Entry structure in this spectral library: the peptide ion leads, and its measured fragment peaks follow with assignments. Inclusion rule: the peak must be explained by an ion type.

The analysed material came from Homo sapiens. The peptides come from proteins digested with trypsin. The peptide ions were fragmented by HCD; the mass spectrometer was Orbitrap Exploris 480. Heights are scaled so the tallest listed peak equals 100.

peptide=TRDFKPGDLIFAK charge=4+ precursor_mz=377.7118
m/z = 120.081; intensity = 92; assignment = immonium F
m/z = 129.102; intensity = 75; assignment = y(1)-H2O
m/z = 130.086; intensity = 52; assignment = y(1)-NH3
m/z = 147.113; intensity = 95; assignment = y(1)
m/z = 155.081; intensity = 20; assignment = int. PG
m/z = 183.113; intensity = 12; assignment = y(3)^2+
m/z = 191.118; intensity = 26; assignment = int. FA-CO
m/z = 200.140; intensity = 11; assignment = y(2)-H2O
m/z = 201.124; intensity = 8; assignment = y(2)-NH3
m/z = 218.150; intensity = 67; assignment = y(2)
m/z = 219.113; intensity = 11; assignment = int. FA
m/z = 241.130; intensity = 10; assignment = b(2)-NH3
m/z = 258.155; intensity = 9; assignment = b(2)
m/z = 270.108; intensity = 59; assignment = int. PGD
m/z = 365.218; intensity = 100; assignment = y(3)
m/z = 373.183; intensity = 22; assignment = b(3)
m/z = 383.192; intensity = 11; assignment = int. PGDL
m/z = 401.714; intensity = 16; assignment = b(7)^2+
m/z = 450.220; intensity = 21; assignment = b(8)-H2O^2+
m/z = 459.227; intensity = 92; assignment = b(8)^2+
m/z = 478.304; intensity = 11; assignment = y(4)
m/z = 506.761; intensity = 10; assignment = b(9)-H2O^2+
m/z = 515.768; intensity = 33; assignment = b(9)^2+
m/z = 520.250; intensity = 17; assignment = b(4)
m/z = 648.345; intensity = 47; assignment = b(5)
m/z = 899.439; intensity = 9; assignment = b(8)-H2O
m/z = 917.443; intensity = 10; assignment = b(8)
Conf.: very strong, 99%